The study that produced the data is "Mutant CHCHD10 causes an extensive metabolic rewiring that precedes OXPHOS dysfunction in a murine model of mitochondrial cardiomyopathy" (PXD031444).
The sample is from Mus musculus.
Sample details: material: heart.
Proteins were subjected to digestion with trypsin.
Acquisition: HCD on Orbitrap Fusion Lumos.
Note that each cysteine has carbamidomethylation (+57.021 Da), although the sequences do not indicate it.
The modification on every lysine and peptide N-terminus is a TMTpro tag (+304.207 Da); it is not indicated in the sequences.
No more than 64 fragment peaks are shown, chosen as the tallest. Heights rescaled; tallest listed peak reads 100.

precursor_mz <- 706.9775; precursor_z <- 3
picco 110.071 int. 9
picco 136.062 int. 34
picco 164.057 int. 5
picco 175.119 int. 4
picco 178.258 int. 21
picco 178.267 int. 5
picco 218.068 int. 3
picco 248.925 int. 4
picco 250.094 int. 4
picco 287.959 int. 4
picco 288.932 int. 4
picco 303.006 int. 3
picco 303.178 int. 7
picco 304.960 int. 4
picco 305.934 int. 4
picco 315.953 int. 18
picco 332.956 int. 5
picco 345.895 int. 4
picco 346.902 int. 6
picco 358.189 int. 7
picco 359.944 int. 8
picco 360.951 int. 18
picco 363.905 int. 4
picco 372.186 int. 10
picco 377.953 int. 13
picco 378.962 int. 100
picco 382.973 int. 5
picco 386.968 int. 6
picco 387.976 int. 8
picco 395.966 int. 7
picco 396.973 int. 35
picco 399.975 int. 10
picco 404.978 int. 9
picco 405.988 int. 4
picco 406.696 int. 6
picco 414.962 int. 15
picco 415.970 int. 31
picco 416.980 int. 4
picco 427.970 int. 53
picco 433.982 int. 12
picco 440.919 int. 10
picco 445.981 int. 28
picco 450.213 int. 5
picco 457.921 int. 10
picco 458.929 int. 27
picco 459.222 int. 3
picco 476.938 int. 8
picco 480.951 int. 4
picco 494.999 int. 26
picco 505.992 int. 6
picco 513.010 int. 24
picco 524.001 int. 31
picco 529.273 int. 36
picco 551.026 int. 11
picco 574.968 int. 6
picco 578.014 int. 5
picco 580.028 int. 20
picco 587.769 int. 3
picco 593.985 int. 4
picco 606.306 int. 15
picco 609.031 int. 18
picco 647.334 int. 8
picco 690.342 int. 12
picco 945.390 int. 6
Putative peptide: EGDHSSQEGDEDPEQR
Confidence: fairly confident, 90%
Next best: n/a
Calculated monoisotopic mass: 2117.9058 Da; Precursor error: +2.3 ppm; Intensity explained: 12%; Cleavages seen: 7 of 15; Taxon: Mus musculus; Observed mass: 2117.911 Da; Order taken from the database: E1-D3, Q7-E8, G9-D12, P13-E14
Fragment annotation: 529.273 y_4+, 606.306 b_3+, 372.186 b_4++, 110.071 immonium H, 303.178 y_2+, 945.390 y_8+, 406.696 b_5-H2O++, 450.213 b_6-H2O++, 175.119 y_1+, 459.222 b_6++, 587.769 b_8++